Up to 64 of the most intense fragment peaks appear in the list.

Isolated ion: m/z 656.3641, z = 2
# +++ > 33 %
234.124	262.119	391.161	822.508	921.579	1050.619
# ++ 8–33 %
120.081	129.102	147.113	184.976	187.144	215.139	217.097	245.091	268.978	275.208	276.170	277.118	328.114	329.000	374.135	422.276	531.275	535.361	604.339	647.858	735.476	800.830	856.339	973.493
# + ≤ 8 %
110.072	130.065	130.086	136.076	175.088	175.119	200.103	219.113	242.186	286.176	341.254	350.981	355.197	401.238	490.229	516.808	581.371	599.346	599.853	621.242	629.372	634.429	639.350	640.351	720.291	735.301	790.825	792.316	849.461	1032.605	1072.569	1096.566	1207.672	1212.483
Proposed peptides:
#1 NFEVSTVIFKK [very high, 99%]
Mods: none
Molecular formula: C62H98N14O17
Monoisotopic mass: 1310.7234 Da
Error: -7.5 ppm
Bond coverage: 10 of 10
Taxon: Homo sapiens
Neutral mass: 1310.714 Da
Fragment assignments:
120.08 → imm(F)
129.10 → y1-H2O
130.09 → y1-NH3
147.11 → y1
234.12 → a2
245.09 → b2-NH3
262.12 → b2
275.21 → y2
276.17 → internal FK
277.12 → internal FE
374.14 → b3-NH3
391.16 → b3
401.24 → internal STVI
422.28 → y3
490.23 → b4
516.81 → y9-H2O²⁺
535.36 → y4
599.35 → y10²⁺
634.43 → y5
647.86 → p-NH3²⁺
735.48 → y6
822.51 → y7
921.58 → y8
1032.61 → y9-H2O
1050.62 → y9

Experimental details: The sample was sourced from Homo sapiens. Digestion enzyme: trypsin. The experiment used HCD for fragmentation.